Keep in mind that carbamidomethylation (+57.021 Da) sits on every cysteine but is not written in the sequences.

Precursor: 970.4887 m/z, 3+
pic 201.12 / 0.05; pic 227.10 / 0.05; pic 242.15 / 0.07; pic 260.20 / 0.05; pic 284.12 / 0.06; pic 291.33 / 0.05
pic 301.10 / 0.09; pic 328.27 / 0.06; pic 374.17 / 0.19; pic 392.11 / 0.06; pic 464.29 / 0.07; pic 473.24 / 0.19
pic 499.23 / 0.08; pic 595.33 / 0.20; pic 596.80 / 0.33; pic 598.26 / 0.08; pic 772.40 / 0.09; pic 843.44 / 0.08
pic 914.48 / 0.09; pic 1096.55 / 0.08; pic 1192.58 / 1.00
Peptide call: VTIPEFVWLAACCAVPGEGWAMGFIK (0.60)
Precursor neutral mass: 2908.444 Da
Interpreted peaks:
mz,ion
201.12,b2+
227.10,internal PE
260.20,y2+
284.12,internal PGE
374.17,internal PEF
392.11,internal ACC
464.29,y4+
473.24,internal PEFV
595.33,y5+
596.80,y11++
1192.58,y11+

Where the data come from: Taxonomy: Mus musculus. Sample details: strain: GAN-KP gastric cancer cells; material: extracellular vesicles from conditioned medium. Protein digestion was performed with trypsin. Instrument | Q Exactive.